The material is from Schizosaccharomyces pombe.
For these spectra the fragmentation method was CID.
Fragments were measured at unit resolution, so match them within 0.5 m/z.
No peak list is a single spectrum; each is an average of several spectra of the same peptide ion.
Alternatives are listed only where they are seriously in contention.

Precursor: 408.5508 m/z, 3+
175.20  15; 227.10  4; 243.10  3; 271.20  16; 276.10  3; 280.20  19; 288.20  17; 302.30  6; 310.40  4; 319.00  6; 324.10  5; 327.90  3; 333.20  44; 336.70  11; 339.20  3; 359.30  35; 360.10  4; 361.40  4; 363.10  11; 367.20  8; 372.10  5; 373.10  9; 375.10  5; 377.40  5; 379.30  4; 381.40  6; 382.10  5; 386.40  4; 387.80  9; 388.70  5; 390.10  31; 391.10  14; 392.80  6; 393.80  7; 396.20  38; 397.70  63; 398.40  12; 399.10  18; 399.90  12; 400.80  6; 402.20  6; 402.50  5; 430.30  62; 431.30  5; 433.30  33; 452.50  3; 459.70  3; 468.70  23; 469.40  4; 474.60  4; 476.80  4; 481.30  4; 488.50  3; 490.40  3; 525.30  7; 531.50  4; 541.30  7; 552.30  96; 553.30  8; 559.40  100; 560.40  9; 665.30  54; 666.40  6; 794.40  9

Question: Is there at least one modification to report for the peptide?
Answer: None to report.

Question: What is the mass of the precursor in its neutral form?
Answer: (m/z − 1.00728) × 3 = 1222.631 Da.

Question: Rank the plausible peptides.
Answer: HVEDAIEAALR
Posterior probability: 0.99
Alternatives: none in contention

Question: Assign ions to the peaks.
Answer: 175.20 = y1 | 271.20 = y2-NH3 or y5-H2O^2 | 280.20 = y5^2 | 288.20 = y2 | 333.20 = b6^2 | 336.70 = y6^2 | 359.30 = y3 | 360.10 = y3 M+1 | 397.70 = b7^2 | 430.30 = y4 | 431.30 = y4 M+1 | 433.30 = b8^2 | 468.70 = b9^2 | 481.30 = b4 | 525.30 = b10^2 | 552.30 = b5 | 553.30 = b5 M+1 | 559.40 = y5 | 560.40 = y5 M+1 | 665.30 = b6 | 666.40 = b6 M+1 | 794.40 = b7

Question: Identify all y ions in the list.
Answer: y1, y2, y3, y4, y5 and y6.

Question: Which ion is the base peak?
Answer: Identity of m/z 559.40: y5 - the last 5 residues (EAALR), charge 1+.

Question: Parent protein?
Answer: Probable delta-1-pyrroline-5-carboxylate dehydrogenase (SPBC24C6.04, O74766), residues 82 to 92.